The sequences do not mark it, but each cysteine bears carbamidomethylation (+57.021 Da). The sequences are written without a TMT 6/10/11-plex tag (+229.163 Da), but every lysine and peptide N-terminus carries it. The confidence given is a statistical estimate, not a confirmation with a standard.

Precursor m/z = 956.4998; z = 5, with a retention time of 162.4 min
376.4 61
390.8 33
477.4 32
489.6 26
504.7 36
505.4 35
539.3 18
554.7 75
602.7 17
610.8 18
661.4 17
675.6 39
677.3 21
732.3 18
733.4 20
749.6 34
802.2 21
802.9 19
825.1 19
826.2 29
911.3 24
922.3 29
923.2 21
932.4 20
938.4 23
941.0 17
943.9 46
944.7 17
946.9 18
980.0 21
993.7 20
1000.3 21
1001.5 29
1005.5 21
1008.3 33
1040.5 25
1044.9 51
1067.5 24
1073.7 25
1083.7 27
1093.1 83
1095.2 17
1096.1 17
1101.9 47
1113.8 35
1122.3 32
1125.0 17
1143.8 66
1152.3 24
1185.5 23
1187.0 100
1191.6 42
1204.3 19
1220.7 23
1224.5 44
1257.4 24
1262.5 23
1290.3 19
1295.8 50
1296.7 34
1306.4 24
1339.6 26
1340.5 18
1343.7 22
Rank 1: SASRPYQVAGFPNRFSNRPITGPHIAYTEAVSDTQIMLK
Posterior probability: 0.65
Other contenders: none of these, 0.35
Matched peaks:
376.4,y1+ +K
489.6,y2+ +L
733.4,y4+ +IM
539.3,y7++ +DTQ
1073.7,y17++
802.9,b13++

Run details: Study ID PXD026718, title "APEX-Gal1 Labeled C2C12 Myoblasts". The sample was sourced from Mus musculus. Lysate methanol-precipitated, dissolved in urea, reduced with TCEP, alkylated with iodoacetamide, biotinylated proteins enriched on streptavidin beads, trypsin digested, TMT labeled and pooled; EASY PepMap RSLC C18 nanoLC on Orbitrap Fusion Tribrid. The sample was digested using trypsin. Acquisition: CID on Orbitrap Fusion. Low-resolution MS/MS; allow 0.5 m/z on fragment masses.